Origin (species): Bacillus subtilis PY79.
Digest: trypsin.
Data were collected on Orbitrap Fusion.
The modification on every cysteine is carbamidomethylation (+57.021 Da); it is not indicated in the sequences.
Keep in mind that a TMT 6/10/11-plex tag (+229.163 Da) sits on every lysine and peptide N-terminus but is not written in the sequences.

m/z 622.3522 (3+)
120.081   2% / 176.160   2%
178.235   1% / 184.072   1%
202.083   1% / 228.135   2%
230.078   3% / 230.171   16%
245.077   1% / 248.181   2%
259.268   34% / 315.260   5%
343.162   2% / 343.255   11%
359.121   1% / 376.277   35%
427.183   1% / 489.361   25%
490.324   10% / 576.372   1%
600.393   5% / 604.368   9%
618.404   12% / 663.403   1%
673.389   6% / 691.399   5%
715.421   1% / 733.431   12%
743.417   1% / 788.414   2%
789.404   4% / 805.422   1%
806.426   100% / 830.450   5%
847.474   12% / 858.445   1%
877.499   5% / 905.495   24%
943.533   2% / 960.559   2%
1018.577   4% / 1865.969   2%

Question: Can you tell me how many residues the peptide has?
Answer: 12 residues long.

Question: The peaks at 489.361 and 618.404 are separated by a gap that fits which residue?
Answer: Delta = 129.043; match: glutamate (E) (residue mass 129.043).

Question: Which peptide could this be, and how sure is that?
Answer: IFNSDVLNDELK
Estimated confidence: firm, 99%

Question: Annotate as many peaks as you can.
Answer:
ion	m/z
imm F	120.081
NS-H2O internal	184.072
NS internal	202.083
LN internal	228.135
ND internal	230.078
tag ion	230.171
DE internal	245.077
a1	315.260
LND internal	343.162
b1	343.255
NDE internal	359.121
y1	376.277
y2	489.361
b2	490.324
a3	576.372
y3-H2O	600.393
b3	604.368
y3	618.404
a4	663.403
b4-H2O	673.389
b4	691.399
y4-H2O	715.421
y4	733.431
b5-H2O	788.414
b5-NH3	789.404
b5	806.426
y5-NH3	830.450
y5	847.474
a6	877.499
b6	905.495
y6-NH3	943.533
y6	960.559
b7	1018.577

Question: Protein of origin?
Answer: Uncharacterized protein YybI (yybI, P37495), residues 136 to 147.

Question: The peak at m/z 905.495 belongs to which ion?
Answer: m/z 905.495 corresponds to b6, i.e. the first 6 residues (IFNSDV), charge 1+.

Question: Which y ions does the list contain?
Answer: y1, y2, y3, y4, y5 and y6.